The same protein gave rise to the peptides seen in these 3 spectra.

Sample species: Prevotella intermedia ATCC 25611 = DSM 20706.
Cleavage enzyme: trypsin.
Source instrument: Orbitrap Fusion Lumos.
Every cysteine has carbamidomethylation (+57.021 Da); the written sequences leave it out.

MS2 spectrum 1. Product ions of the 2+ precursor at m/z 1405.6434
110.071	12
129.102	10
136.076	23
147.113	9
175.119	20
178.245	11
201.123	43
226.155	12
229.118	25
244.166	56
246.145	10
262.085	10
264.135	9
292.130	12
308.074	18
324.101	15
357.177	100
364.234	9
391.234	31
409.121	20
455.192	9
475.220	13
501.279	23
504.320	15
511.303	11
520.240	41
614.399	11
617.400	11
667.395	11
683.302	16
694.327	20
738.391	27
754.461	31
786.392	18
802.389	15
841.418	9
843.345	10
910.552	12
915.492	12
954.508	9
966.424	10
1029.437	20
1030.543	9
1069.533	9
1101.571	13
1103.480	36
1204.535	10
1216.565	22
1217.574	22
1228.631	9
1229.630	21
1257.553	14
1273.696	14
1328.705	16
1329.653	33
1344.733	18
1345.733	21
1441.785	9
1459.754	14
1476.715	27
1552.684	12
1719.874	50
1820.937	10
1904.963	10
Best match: DLQYYCM(+15.99)TPYDASFEGVHILFPK, 99%
Annotation:
110.071	12	immonium H
129.102	10	y1-H2O
136.076	23	immonium Y
147.113	9	y1
175.119	20	?
178.245	11	?
201.123	43	a2
226.155	12	y2-H2O
229.118	25	b2
244.166	56	y2
246.145	10	?
262.085	10	?
264.135	9	QY-CO internal
292.130	12	QY internal
308.074	18	CM(+15.99) internal
324.101	15	YC internal
357.177	100	b3
364.234	9	HIL internal
391.234	31	y3
409.121	20	CM(+15.99)T internal
455.192	9	QYY internal
475.220	13	?
501.279	23	?
504.320	15	y4
511.303	11	HILF internal
520.240	41	b4
614.399	11	?
617.400	11	y5
667.395	11	?
683.302	16	b5
694.327	20	?
738.391	27	?
754.461	31	y6
786.392	18	?
802.389	15	?
841.418	9	?
843.345	10	?
910.552	12	y8
915.492	12	?
954.508	9	?
966.424	10	?
1029.437	20	?
1030.543	9	?
1069.533	9	?
1101.571	13	?
1103.480	36	?
1204.535	10	?
1216.565	22	?
1217.574	22	?
1228.631	9	?
1229.630	21	?
1257.553	14	?
1273.696	14	y11
1328.705	16	?
1329.653	33	?
1344.733	18	y12
1345.733	21	y12 iso1
1441.785	9	?
1459.754	14	y13
1476.715	27	?
1552.684	12	?
1719.874	50	y15
1820.937	10	y16
1904.963	10	?

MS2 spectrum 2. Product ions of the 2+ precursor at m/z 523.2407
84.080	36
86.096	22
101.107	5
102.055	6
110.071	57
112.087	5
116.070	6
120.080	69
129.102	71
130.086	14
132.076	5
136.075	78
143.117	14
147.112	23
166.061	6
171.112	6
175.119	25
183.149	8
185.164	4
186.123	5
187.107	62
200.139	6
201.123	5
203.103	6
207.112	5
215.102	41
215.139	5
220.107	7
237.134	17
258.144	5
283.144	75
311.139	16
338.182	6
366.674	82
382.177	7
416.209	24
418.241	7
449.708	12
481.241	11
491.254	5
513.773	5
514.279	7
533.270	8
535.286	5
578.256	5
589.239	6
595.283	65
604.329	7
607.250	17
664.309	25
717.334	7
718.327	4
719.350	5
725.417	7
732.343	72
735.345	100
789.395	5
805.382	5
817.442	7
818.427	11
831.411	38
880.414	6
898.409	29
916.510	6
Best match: FYAMDRDK, 99%
Annotation:
84.080	36	immonium K-NH3
86.096	22	?
101.107	5	immonium K
102.055	6	?
110.071	57	?
112.087	5	immonium R-NH3
116.070	6	?
120.080	69	immonium F
129.102	71	y1-H2O
130.086	14	y1-NH3
132.076	5	?
136.075	78	immonium Y
143.117	14	?
147.112	23	y1
166.061	6	?
171.112	6	?
175.119	25	?
183.149	8	?
185.164	4	?
186.123	5	?
187.107	62	?
200.139	6	?
201.123	5	?
203.103	6	?
207.112	5	?
215.102	41	?
215.139	5	?
220.107	7	?
237.134	17	?
258.144	5	?
283.144	75	a2
311.139	16	b2
338.182	6	?
366.674	82	?
382.177	7	b3
416.209	24	?
418.241	7	y3
449.708	12	y7++
481.241	11	?
491.254	5	?
513.773	5	?
514.279	7	?
533.270	8	y4
535.286	5	?
578.256	5	?
589.239	6	?
595.283	65	?
604.329	7	?
607.250	17	?
664.309	25	y5
717.334	7	y6-H2O
718.327	4	?
719.350	5	?
725.417	7	?
732.343	72	?
735.345	100	y6
789.395	5	?
805.382	5	?
817.442	7	?
818.427	11	?
831.411	38	?
880.414	6	?
898.409	29	y7
916.510	6	?

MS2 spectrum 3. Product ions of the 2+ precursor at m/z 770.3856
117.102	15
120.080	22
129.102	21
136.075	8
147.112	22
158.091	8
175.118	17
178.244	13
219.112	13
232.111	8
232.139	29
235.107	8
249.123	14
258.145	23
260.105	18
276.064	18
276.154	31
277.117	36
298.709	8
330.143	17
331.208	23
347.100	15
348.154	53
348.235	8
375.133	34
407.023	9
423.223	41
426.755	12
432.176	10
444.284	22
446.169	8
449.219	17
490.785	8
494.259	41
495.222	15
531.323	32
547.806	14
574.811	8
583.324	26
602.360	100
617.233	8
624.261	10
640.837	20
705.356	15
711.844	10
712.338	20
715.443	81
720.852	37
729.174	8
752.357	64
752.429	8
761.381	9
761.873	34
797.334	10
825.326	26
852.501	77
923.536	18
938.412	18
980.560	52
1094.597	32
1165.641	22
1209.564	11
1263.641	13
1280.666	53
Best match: VCDANGAHIASIVGR, 99%
Annotation:
117.102	15	?
120.080	22	?
129.102	21	?
136.075	8	?
147.112	22	?
158.091	8	y1-NH3
175.118	17	y1
178.244	13	?
219.112	13	?
232.111	8	a2
232.139	29	y2
235.107	8	?
249.123	14	?
258.145	23	?
260.105	18	b2
276.064	18	CD internal
276.154	31	?
277.117	36	?
298.709	8	?
330.143	17	?
331.208	23	y3
347.100	15	CDA internal
348.154	53	?
348.235	8	?
375.133	34	b3
407.023	9	?
423.223	41	?
426.755	12	y8++
432.176	10	?
444.284	22	?
446.169	8	b4
449.219	17	?
490.785	8	y10++
494.259	41	?
495.222	15	?
531.323	32	y5
547.806	14	y11++
574.811	8	y12-NH3++
583.324	26	y12++
602.360	100	y6
617.233	8	b6
624.261	10	?
640.837	20	y13++
705.356	15	?
711.844	10	y14-H2O++
712.338	20	y14-NH3++
715.443	81	y7
720.852	37	y14++
729.174	8	?
752.357	64	?
752.429	8	?
761.381	9	prec-H2O++
761.873	34	prec-NH3++
797.334	10	a8
825.326	26	b8
852.501	77	y8
923.536	18	y9
938.412	18	b9
980.560	52	y10
1094.597	32	y11
1165.641	22	y12
1209.564	11	b12
1263.641	13	y13-NH3
1280.666	53	y13

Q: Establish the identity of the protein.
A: 2,3-bisphosphoglycerate-independent phosphoglycerate mutase (gpmI, A0A2D3NC18).

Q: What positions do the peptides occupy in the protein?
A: VCDANGAHIASIVGR (169-183), FYAMDRDK (184-191), DLQYYCMTPYDASFEGVHILFPK (281-303).

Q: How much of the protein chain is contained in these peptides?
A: The peptides cover 46 of the 506 residues, i.e. 9%.